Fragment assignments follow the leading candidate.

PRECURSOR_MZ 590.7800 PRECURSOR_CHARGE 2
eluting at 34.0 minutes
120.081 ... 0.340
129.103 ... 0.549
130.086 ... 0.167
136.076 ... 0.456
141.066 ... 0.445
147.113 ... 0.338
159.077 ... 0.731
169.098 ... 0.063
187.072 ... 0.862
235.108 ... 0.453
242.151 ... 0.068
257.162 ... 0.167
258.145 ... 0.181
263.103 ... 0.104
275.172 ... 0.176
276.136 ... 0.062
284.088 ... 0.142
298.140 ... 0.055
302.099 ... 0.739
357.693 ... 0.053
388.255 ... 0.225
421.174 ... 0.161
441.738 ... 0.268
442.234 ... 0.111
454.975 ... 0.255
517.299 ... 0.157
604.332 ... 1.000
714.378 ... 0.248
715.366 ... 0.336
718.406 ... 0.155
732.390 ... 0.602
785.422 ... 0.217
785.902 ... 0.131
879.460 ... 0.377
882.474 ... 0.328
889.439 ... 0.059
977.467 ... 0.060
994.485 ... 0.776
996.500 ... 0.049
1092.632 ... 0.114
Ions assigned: y1 = 147.113; y2 = 275.172; y3 = 388.255; y4 = 517.299; y5 = 604.332; y6 = 732.390; y7 = 879.460; y8 = 994.485; b2 = 187.072; b3 = 302.099; y1-H2O = 129.103; y1-NH3 = 130.086; y2-H2O = 257.162; y2-NH3 = 258.145; y6-H2O = 714.378; y6-NH3 = 715.366; y6-H2O^2 = 357.693; y8-NH3 = 977.467; b3-H2O = 284.088; a2 = 159.077; int DF-CO = 235.108; int LQ = 242.151; int DF = 263.103; int FQ = 276.136; imm. F = 120.081
Putative peptide: GEDFQSELQK (confidence 99%)
Chemical formula: C50H77N13O20 | Calculated monoisotopic mass: 1179.5408 Da | Bonds covered: 8 of 9 | Protein: E3 SUMO-protein ligase RanBP2 (RANBP2, P49792) | Precursor neutral mass: 1179.545 Da | Order taken from the database: G1-E2

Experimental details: organism=Homo sapiens. The fragmentation method was HCD.